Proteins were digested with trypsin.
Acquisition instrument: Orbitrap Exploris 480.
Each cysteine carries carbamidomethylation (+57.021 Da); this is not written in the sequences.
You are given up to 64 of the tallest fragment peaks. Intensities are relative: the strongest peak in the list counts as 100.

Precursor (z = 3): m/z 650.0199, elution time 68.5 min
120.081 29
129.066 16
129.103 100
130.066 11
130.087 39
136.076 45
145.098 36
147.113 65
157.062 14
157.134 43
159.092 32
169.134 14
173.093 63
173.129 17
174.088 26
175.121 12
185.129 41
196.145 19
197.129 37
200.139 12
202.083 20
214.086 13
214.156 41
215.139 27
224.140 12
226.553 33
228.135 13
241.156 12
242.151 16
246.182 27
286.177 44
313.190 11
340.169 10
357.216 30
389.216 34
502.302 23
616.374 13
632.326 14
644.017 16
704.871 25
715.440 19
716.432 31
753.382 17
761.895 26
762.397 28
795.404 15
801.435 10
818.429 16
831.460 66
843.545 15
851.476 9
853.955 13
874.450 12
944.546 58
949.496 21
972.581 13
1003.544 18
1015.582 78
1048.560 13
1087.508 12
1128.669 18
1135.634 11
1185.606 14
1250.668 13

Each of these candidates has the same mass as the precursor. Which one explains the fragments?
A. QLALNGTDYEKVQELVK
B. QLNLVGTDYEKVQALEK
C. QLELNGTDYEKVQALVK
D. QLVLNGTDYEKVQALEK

A, which is QLALNGTDYEKVQELVK. The counts of b and y ions that match are 15 for A, 4 for B, 5 for C and 4 for D.

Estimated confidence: very strong
Peaks accounted for: y1-H2O (129.10) | y1 (147.11) | imm(Y) (136.08) | a2 (214.16) | y1-NH3 (130.09) | y13^2 13C (762.40) | y2 (246.18) | y13^2 (761.90) | y12^2 (704.87) | y6 (715.44) | y13-NH3^2 (753.38) | y14^2 (818.43) | b2 (242.15) | precursor-H2O^3 (644.02) | b14^2 (795.40) | y7 (843.55) | y8 (972.58) | y5 (616.37) | y15^2 (853.96) | y10 (1250.67) | b10-H2O (1087.51) | b2-H2O (224.14) | y9 (1135.63) | b3 (313.19)
Likely also present: TAIAIDTIINQK (2+), giving b2 (173.09) | b3 (286.18) | b4 (357.22) | y3 (389.22) | y4 (502.30) | y6 (716.43) | y7 (831.46) | y8 (944.55) | y9 (1015.58) | y10 (1128.67)